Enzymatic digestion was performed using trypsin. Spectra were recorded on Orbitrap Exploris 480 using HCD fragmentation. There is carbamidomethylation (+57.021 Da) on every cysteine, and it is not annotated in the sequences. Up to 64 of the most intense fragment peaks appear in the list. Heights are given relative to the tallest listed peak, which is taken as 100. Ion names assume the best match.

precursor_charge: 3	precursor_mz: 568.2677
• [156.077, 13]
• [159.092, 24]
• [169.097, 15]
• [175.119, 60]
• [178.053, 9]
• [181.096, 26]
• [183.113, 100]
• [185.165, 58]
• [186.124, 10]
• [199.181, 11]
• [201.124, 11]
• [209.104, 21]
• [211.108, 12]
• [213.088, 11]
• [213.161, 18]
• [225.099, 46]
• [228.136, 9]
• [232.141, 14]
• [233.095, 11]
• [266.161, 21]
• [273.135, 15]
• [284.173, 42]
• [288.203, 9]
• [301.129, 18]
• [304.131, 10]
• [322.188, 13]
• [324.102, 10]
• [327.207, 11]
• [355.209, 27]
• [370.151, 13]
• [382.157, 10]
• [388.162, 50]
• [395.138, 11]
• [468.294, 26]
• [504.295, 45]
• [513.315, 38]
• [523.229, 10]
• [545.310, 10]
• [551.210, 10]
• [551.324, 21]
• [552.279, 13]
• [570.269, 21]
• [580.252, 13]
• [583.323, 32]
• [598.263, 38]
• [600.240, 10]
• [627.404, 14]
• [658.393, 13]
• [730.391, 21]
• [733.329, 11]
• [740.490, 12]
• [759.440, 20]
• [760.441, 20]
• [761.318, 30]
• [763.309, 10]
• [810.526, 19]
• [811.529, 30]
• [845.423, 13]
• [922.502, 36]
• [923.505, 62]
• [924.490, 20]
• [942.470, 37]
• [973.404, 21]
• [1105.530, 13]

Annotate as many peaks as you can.
284.17 y_2
355.21 y_3
468.29 y_4
583.32 y_5
730.39 y_6
845.42 y_7
942.47 y_8
1105.53 y_9
211.11 b_2
598.26 b_5
761.32 b_6
973.40 b_8
266.16 y_2-H2O
580.25 b_5-H2O
183.11 a_2
570.27 a_5
733.33 a_6
322.19 internal-LAH
370.15 internal-YSH-H2O
388.16 internal-YSH

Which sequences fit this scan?
(pyro)-QVYSHYPDFDLAHK - 0.99